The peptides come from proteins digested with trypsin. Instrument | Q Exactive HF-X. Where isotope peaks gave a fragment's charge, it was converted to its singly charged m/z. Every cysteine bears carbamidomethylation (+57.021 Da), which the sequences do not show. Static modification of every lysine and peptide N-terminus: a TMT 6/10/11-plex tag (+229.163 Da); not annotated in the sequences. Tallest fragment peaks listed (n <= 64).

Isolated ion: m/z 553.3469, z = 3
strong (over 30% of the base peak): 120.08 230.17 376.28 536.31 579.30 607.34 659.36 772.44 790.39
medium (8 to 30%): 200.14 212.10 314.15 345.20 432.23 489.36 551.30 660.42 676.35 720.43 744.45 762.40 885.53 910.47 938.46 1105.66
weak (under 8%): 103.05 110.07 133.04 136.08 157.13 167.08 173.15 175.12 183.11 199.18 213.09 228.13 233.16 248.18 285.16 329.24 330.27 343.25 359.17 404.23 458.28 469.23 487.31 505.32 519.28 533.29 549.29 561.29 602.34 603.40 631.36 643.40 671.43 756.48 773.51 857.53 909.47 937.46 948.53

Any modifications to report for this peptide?
No, there is none to report.

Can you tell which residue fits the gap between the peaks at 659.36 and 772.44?
gap=113.08; residue=leucine or isoleucine (L/I); residue mass=113.08

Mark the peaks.
376.28: y1
772.44: b6
230.17: intact tag
659.36: b5
660.42: y4
885.53: b7
744.45: a6
489.36: y2
603.40: y3
643.40: y4-NH3
773.51: y5
602.34: b4
329.24: b1
458.28: b2
285.16: internal LGN
631.36: a5
756.48: y5-NH3
857.53: a7
487.31: a3

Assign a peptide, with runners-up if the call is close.
* VEGSGLLLGNLK - high

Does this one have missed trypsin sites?
None.

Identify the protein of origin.
Protein-glutamine gamma-glutamyltransferase E (TGM3, Q08188), residues 632 to 643.